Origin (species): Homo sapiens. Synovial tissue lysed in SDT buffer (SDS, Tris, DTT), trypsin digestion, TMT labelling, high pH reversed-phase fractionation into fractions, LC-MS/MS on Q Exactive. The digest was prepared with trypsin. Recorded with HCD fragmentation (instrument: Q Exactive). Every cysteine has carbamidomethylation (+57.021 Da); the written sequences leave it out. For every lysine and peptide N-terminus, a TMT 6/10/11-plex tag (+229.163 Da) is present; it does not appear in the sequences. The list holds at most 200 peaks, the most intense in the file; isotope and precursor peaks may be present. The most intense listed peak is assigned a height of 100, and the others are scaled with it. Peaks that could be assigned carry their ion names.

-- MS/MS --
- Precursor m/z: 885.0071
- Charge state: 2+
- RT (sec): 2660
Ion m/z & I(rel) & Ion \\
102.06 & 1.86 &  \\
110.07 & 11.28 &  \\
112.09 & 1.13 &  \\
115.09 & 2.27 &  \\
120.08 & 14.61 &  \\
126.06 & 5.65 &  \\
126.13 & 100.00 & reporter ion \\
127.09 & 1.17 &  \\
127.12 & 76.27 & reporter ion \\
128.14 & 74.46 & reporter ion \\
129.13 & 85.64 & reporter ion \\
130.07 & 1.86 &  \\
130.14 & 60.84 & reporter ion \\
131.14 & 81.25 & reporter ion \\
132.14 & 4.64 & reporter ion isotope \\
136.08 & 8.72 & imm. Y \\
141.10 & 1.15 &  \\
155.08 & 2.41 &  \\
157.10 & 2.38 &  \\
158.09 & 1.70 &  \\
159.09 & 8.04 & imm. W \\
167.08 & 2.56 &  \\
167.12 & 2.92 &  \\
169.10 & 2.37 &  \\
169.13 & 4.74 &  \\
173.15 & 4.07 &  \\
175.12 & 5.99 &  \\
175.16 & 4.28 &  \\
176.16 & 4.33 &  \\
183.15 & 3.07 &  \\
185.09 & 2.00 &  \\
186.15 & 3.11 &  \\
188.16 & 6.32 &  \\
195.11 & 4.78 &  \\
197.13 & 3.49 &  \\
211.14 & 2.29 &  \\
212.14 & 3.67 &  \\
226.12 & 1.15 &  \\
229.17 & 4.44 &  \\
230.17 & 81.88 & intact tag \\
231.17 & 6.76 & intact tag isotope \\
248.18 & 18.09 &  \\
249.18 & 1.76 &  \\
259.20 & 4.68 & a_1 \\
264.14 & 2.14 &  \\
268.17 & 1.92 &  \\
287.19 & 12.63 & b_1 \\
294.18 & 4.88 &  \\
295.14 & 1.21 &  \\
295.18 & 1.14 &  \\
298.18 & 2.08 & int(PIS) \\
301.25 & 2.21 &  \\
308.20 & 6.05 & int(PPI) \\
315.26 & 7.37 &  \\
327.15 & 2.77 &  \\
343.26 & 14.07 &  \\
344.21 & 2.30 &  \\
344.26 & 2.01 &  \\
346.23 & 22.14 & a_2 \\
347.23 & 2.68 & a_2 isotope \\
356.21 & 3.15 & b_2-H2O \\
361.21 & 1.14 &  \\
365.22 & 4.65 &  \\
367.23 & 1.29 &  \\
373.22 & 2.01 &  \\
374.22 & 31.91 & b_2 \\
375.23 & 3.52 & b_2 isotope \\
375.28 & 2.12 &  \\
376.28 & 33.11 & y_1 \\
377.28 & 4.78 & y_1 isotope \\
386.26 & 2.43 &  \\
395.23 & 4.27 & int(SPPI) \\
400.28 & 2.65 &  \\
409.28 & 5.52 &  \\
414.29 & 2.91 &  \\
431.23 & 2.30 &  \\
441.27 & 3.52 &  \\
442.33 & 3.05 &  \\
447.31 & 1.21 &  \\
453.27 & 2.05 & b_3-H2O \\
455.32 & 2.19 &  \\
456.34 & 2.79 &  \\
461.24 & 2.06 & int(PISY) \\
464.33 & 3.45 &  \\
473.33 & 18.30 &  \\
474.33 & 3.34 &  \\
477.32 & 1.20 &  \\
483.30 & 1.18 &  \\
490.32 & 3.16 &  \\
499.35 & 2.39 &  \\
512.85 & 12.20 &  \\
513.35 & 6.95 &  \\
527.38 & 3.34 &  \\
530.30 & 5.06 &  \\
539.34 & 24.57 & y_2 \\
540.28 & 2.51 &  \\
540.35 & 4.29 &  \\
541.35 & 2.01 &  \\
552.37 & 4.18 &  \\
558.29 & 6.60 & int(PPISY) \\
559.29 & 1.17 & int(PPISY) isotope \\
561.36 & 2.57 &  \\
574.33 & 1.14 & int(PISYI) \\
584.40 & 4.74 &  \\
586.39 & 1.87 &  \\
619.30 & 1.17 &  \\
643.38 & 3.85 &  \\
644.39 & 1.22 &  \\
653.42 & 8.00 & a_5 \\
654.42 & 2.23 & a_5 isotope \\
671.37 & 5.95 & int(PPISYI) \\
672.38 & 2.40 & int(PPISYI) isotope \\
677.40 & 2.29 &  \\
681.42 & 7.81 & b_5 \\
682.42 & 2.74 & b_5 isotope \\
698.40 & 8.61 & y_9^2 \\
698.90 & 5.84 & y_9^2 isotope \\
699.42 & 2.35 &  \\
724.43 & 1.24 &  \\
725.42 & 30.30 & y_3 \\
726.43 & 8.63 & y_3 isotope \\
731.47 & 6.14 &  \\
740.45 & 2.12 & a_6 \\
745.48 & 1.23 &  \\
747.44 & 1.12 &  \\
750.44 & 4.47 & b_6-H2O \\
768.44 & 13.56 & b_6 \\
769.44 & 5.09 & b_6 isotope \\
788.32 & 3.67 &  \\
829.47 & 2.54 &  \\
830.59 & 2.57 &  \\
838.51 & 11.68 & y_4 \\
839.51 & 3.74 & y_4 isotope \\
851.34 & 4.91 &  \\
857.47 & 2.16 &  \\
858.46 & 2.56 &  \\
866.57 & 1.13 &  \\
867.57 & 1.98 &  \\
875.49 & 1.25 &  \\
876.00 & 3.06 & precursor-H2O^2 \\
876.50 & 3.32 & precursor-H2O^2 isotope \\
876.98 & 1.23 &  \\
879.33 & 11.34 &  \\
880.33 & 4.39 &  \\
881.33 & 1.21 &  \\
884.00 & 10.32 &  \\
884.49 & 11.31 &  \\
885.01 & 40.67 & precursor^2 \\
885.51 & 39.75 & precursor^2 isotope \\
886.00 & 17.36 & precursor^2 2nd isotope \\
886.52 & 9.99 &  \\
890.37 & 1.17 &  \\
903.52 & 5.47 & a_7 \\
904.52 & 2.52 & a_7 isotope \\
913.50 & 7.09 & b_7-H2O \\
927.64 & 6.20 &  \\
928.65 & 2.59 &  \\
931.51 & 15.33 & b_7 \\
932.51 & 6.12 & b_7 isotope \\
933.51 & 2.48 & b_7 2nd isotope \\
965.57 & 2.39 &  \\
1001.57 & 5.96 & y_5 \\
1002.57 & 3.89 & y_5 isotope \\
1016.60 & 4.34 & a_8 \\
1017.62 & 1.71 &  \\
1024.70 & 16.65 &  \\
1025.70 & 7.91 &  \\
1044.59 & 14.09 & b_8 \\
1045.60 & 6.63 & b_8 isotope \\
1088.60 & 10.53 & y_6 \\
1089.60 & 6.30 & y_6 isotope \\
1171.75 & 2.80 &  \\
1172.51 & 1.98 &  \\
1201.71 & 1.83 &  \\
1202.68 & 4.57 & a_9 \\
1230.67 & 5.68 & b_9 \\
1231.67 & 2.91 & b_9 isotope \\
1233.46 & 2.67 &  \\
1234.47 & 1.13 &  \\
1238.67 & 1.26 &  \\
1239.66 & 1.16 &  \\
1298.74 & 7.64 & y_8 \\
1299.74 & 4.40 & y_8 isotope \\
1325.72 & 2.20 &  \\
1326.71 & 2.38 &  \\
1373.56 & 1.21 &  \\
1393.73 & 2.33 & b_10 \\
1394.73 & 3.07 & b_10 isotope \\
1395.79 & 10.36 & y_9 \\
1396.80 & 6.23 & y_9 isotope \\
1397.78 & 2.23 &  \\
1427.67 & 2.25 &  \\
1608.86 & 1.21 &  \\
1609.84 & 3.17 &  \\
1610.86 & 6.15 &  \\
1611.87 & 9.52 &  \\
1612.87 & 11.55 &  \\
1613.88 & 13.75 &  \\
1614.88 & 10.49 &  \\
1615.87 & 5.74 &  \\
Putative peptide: GSPPISYIWYK
Confidence: 99%
Modifications: only the fixed ones
Formula: C81[13C]8H131N15[15N]2O20
Calculated monoisotopic mass: 1767.9965 Da
Error: +1.8 ppm
Bond coverage: 9 of 10
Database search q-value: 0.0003
Source protein: V-set and immunoglobulin domain-containing protein 4 (VSIG4, Q9Y279)
Precursor neutral mass: 1768.000 Da